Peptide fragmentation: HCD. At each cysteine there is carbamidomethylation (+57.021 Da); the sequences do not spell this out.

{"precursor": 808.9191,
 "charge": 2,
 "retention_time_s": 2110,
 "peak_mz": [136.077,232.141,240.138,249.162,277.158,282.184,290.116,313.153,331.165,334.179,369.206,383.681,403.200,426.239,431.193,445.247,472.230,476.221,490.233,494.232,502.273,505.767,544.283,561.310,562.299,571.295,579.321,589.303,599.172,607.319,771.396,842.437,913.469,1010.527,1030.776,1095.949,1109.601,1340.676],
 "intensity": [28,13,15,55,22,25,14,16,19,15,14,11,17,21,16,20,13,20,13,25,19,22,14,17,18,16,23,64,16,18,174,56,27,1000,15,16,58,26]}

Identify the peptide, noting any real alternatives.
  LYGSSVPAAPAAYHGR (confidence 0.99)

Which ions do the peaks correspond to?
232.141 → y2
369.206 → y3
771.396 → y7
842.437 → y8
913.469 → y9
1010.527 → y10
505.767 → y10^2+
1109.601 → y11
1340.676 → y14
277.158 → b2
334.179 → b3
607.319 → b6
403.200 → b4-H2O
490.233 → b5-H2O
589.303 → b6-H2O
249.162 → a2
579.321 → a6
240.138 → internal PAA
331.165 → internal GSSV
136.077 → imm. Y